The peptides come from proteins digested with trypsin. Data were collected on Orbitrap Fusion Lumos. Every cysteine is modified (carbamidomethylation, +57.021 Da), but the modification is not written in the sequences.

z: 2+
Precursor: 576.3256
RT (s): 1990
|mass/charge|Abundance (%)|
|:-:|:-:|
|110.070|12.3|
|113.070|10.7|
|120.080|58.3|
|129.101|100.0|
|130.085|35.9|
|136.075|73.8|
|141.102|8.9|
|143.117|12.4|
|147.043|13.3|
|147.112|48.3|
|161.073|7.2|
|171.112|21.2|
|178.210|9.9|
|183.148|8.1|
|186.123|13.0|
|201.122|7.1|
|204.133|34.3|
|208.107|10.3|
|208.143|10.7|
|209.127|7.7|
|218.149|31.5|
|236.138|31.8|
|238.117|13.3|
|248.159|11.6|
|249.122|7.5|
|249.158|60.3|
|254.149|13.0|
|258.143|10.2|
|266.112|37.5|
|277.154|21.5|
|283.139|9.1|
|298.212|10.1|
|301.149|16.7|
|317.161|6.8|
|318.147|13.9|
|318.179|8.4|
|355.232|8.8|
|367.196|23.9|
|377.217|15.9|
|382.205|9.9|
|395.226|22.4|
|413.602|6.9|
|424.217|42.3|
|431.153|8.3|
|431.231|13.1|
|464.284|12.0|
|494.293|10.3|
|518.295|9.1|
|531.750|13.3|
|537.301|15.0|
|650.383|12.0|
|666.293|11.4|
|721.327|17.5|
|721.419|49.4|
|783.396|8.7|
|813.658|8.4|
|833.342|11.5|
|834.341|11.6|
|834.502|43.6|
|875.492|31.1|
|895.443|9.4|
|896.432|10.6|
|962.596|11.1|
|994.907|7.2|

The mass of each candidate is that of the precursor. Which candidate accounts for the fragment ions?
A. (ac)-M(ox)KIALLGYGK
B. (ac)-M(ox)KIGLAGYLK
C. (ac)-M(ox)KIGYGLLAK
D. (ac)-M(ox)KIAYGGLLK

Result: A, (ac)-M(ox)KIALLGYGK. Matching the b and y ions to the spectrum gives 11 for A, 6 for B, 7 for C and 7 for D.

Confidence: secure, 99%
Peaks accounted for: 129.101 y1-H2O, 136.075 imm(Y), 721.419 y7, 147.112 y1, 834.502 y8, 424.217 y4, 130.085 y1-NH3, 204.133 y2, 367.196 y3, 537.301 y5, 318.147 b2, 431.231 b3, 186.123 y2-H2O, 254.149 b2-CH4SO, 650.383 y6, 962.596 y9, 298.212 IAL internal, 355.232 ALLG internal